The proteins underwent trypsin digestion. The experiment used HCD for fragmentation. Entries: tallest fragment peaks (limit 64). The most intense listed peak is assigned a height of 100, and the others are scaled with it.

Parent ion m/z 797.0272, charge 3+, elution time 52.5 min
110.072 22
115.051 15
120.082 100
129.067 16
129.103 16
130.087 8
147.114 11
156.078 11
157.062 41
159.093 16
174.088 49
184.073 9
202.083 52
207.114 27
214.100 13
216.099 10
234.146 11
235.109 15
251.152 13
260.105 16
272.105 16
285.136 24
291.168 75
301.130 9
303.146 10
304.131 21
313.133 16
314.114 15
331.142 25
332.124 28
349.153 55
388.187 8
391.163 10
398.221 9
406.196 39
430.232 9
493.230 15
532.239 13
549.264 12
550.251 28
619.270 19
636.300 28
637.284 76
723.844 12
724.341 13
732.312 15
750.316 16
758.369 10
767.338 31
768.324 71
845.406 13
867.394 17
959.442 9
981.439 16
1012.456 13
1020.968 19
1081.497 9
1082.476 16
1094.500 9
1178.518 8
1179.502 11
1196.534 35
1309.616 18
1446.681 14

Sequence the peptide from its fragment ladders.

Precursor m/z 797.0272, charge 3+, neutral mass 2388.060 Da.

y series, read from the C-terminus, beginning at water plus a proton (19.018):
y1 147.114: +128.096 = K
y2 234.146: +87.032 = S
y3 291.168: +57.022 = G
y4 406.196: +115.028 = perhaps D
y5 493.230: +87.034 = S
y6 550.251: +57.021 = G
y7 637.284: +87.033 = S
y8 768.324: +131.040 = M
y9 867.394: +99.070 = V
y10 981.439: +114.045 = N
y11 1082.476: +101.037 = T
y12 1196.534: +114.058 = N
y13 1309.616: +113.082 = L/I
y14 1446.681: +137.065 = H
Spacing between the final y ion and MH+: 942.39 = a stretch of undetermined residues

b series from the N-terminal end, starting value H+ (1.007):
b2 202.083: +201.076 = a gap consistent with N + S
b3 349.153: +147.070 = F

b 349.153 plus y 1446.681 differs from the neutral mass plus two protons by 594.24 = a stretch of undetermined residues

Combined: [gap 201.076]F[gap 594.24]HLNTNVMSGS[gap 115.028]GSK. These steps give only the mass of each gap. L = Leu or Ile.

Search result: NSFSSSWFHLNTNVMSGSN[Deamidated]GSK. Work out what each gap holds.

- NS: calculated 201.075, observed 201.076
- SSSWF: calculated 594.244, observed 594.24
- N[Deamidated]: calculated 115.027, observed 115.028
Peptide mass: 2388.044 Da (calculated).

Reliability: secure, 99%
Peak identities: 110.07 = imm(H), 120.08 = imm(F), 129.10 = y1-H2O, 130.09 = y1-NH3, 147.11 = y1, 159.09 = imm(W), 174.09 = a2, 184.07 = b2-H2O, 202.08 = b2, 207.11 = int(SF-CO), 216.10 = int(NT), 234.15 = y2, 235.11 = int(SF), 251.15 = int(HL), 285.14 = int(FH), 291.17 = y3, 331.14 = b3-H2O, 332.12 = b3-NH3, 349.15 = b3, 388.19 = y4-H2O, 398.22 = int(FHL), 406.20 = y4, 493.23 = y5, 532.24 = y6-H2O, 550.25 = y6, 619.27 = y7-H2O, 637.28 = y7, 723.84 = y14²⁺, 724.34 = y14²⁺ isotope, 750.32 = y8-H2O, 768.32 = y8, 867.39 = y9, 981.44 = y10, 1012.46 = y19-NH3²⁺, 1020.97 = y19²⁺, 1082.48 = y11, 1094.50 = y20²⁺, 1178.52 = y12-H2O, 1179.50 = y12-NH3, 1196.53 = y12, 1309.62 = y13, 1446.68 = y14